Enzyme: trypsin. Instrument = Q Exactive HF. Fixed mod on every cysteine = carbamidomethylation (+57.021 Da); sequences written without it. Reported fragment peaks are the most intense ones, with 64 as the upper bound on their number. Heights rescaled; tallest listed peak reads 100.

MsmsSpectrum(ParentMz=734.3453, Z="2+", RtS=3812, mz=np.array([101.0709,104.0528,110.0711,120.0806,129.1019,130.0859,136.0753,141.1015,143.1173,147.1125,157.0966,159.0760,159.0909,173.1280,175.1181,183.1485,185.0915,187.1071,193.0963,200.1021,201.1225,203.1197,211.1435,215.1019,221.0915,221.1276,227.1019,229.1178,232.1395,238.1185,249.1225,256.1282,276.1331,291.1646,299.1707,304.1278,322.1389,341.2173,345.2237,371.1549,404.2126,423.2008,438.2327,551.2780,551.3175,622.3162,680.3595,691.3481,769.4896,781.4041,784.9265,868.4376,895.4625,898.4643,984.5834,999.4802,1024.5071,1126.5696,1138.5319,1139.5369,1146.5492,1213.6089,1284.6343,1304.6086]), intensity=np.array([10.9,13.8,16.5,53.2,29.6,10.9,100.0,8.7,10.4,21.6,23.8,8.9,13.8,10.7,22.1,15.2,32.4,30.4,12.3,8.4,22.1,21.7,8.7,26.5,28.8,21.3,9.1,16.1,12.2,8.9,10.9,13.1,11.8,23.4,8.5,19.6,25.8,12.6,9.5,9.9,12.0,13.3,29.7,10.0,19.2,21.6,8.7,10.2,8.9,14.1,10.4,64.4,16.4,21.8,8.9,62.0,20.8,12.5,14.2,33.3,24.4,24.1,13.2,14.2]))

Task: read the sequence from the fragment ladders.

Taking the precursor at m/z 734.3453 with its charge of 2+, we get a neutral mass of 1466.676 Da.

From the C-terminus, the y series, with water plus one proton (19.018) as its origin:
y1 147.1125: +128.0947 = K
y3 291.1646: +144.0521 = perhaps G + S (order unknown)
y4 438.2327: +147.0681 = F
y5 551.3175: +113.0848 = L/I
y6 680.3595: +129.0420 = E
y7 781.4041: +101.0446 = T
y8 868.4376: +87.0335 = S
y9 999.4802: +131.0426 = M
y10 1146.5492: +147.0690 = F
y12 1304.6086: +158.0594 = perhaps A + S, or G + T (order unknown)
MH+ exceeds the last y ion by 163.07, corresponding to Y

b series, N-terminal residue first, counted from a proton (1.007):
b2 221.0915: +220.0842 = perhaps G + Y (order unknown)
b3 322.1389: +101.0474 = T

The complement of y 1304.6086 lies 57.01 from b 221.0915: G

These steps get as far as YGTFMSTELF[144.0521 Da]K, leaving the gaps open. Each L may be isoleucine.

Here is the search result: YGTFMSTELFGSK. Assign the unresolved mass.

144.0521: GS, 144.053 by calculation
The peptide's calculated mass is 1466.675 Da.

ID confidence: very strong
Fragment matches: 136.08: immonium Y; 868.44: y8; 999.48: y9; 120.08: immonium F; 438.23: y4; 129.10: y1-18; 221.09: b2; 322.14: b3; 1146.55: y10; 291.16: y3; 147.11: y1; 221.13: int(TF-28); 304.13: b3-18; 551.32: y5; 1304.61: y12; 781.40: y7; 104.05: immonium M; 193.10: a2; 249.12: int(TF); 130.09: y1-17; 159.08: int(GT); 680.36: y6
Apparently also in the isolation window: SPASDLYIAFGEAK [z=2] - 185.09: b2; 256.13: b3; 404.21: y4; 551.28: y5; 622.32: y6; 898.46: y8; 1126.57: y10; 1213.61: y11